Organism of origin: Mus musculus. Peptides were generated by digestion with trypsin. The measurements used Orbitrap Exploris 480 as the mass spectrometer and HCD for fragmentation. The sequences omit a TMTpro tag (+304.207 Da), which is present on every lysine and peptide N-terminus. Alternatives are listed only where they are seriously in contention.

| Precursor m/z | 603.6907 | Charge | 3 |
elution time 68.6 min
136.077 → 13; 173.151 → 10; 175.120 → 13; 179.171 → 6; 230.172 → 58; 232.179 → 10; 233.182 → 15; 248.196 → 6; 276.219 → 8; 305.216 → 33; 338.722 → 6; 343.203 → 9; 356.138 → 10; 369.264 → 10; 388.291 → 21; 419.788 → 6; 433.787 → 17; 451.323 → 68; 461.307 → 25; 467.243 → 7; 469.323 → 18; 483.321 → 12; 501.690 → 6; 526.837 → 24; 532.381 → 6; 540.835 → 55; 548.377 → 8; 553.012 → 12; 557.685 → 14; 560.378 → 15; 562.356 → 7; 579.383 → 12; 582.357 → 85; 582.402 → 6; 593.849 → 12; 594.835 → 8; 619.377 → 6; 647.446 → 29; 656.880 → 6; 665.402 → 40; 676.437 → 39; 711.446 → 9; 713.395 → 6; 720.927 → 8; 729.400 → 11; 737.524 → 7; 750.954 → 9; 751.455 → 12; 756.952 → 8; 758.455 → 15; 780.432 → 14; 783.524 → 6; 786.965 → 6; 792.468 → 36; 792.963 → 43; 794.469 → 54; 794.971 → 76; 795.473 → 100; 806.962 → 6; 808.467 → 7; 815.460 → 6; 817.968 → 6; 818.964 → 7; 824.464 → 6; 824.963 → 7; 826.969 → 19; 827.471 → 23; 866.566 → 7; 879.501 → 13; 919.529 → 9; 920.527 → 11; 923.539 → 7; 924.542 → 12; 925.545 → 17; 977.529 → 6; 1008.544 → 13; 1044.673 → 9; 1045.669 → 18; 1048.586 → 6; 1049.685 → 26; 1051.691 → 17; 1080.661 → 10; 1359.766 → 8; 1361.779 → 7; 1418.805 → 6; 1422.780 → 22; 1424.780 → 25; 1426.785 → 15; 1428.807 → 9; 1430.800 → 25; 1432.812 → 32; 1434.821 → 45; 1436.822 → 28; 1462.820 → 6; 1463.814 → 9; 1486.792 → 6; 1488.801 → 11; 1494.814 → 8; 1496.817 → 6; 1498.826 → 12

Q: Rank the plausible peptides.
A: KEVDM[Oxidation]MK
Match probability: 95%

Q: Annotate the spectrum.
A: 451.323 y1 | 729.400 y3 | 737.524 b1 | 369.264 b1 2+ | 866.566 b2 | 433.787 b2 2+ | 483.321 b3 2+ | 1080.661 b4 | 540.835 b4 2+ | 665.402 y3-CH4SO | 780.432 y4-CH4SO | 879.501 y5-CH4SO | 1008.544 y6-CH4SO | 582.357 prec-CH4SO 3+ | 305.216 whole tag

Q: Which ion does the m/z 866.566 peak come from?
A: The peak at m/z 866.566 comes from b2, that is, the first 2 residues (KE), charge 1+.